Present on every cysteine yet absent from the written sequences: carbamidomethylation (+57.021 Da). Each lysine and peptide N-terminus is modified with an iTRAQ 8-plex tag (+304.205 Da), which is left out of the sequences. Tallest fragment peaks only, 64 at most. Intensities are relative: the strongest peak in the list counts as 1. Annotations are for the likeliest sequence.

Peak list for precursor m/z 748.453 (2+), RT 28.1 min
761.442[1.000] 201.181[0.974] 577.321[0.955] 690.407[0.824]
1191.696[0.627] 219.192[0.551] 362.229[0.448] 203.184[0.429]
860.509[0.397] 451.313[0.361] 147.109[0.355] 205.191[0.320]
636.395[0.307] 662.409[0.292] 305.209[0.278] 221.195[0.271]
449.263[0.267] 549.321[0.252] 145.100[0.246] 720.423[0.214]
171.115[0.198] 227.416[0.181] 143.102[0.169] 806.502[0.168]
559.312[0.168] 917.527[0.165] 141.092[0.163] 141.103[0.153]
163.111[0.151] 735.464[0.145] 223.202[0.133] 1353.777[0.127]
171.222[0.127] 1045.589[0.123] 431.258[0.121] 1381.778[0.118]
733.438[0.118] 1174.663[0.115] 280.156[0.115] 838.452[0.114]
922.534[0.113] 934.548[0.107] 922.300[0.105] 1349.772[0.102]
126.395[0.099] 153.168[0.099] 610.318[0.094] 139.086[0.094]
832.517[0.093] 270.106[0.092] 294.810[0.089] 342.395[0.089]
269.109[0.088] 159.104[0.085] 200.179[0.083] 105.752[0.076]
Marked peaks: [(761.442, "b(5)"), (577.321, "b(3)"), (690.407, "b(4)"), (362.229, "b(1)"), (860.509, "b(6)"), (451.313, "y(1)"), (636.395, "y(3)"), (662.409, "a(4)"), (305.209, "tag ion"), (449.263, "b(2)"), (549.321, "a(3)"), (806.502, "y(5)"), (559.312, "b(3)-H2O"), (917.527, "b(7)"), (735.464, "y(4)"), (1045.589, "b(8)"), (431.258, "b(2)-H2O"), (832.517, "a(6)")]
Candidate: GSQLAVGQK
Certainty: almost certain
Explained intensity: 46%
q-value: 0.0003
Neutral mass: 1494.891 Da
Order taken from the database: none

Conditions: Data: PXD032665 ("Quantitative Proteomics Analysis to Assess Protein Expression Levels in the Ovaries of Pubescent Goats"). Sample origin: Capra hircus. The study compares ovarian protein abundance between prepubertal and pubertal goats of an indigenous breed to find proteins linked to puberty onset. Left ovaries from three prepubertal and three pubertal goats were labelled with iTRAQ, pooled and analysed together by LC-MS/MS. Sample details: strain: Anhui white goat; material: ovary; itraq mix: prepubertal and pubertal ovaries. The enzyme used for digestion was trypsin. Acquired on Q Exactive HF.